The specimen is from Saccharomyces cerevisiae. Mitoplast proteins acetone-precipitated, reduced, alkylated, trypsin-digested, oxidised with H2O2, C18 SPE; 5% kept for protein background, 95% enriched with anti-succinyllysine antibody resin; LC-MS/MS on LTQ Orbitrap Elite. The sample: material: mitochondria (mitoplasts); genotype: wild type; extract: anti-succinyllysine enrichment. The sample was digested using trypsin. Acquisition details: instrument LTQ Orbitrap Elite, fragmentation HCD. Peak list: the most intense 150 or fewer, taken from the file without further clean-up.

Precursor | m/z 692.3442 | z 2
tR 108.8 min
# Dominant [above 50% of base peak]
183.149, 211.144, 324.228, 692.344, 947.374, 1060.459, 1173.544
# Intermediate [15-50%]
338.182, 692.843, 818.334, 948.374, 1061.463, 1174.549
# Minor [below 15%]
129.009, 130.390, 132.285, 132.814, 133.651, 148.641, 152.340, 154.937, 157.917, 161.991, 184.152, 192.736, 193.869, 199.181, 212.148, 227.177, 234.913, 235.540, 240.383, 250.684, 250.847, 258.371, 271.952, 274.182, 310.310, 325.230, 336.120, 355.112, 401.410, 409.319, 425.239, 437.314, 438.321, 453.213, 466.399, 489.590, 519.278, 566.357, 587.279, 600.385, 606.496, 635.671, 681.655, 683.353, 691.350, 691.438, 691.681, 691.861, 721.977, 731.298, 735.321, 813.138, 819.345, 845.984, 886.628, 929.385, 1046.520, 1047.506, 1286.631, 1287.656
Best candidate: PIIIESYDDYR (firm)
Mods: none | Molecular formula: C63H94N14O21 | Calculated mass: 1382.6718 Da | Precursor error: +1.5 ppm | Intensity explained: 86% | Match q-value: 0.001 | Source protein: Cytochrome c oxidase subunit 4, mitochondrial (COX4, P04037) | Protein's organism: Saccharomyces cerevisiae | Neutral mass: 1382.674 Da | Peptide ends: one end was not made by the enzyme | Order not shown by the fragments: Y7-D8, Y10-R11
Explained peaks: 183.149 -> a2, 184.152 -> a2 isotope, 199.181 -> internal II-CO, 211.144 -> b2, 212.148 -> b2 isotope, 227.177 -> internal II, 324.228 -> b3, 325.230 -> b3 isotope, 338.182 -> y2, 409.319 -> a4, 437.314 -> b4, 438.321 -> b4 isotope, 453.213 -> y3, 566.357 -> b5, 587.279 -> y9++, 692.344 -> precursor++, 692.843 -> precursor++ isotope, 731.298 -> y5, 818.334 -> y6, 819.345 -> y6 isotope, 947.374 -> y7, 948.374 -> y7 isotope, 1046.520 -> b9, 1060.459 -> y8, 1061.463 -> y8 isotope, 1173.544 -> y9, 1174.549 -> y9 isotope, 1286.631 -> y10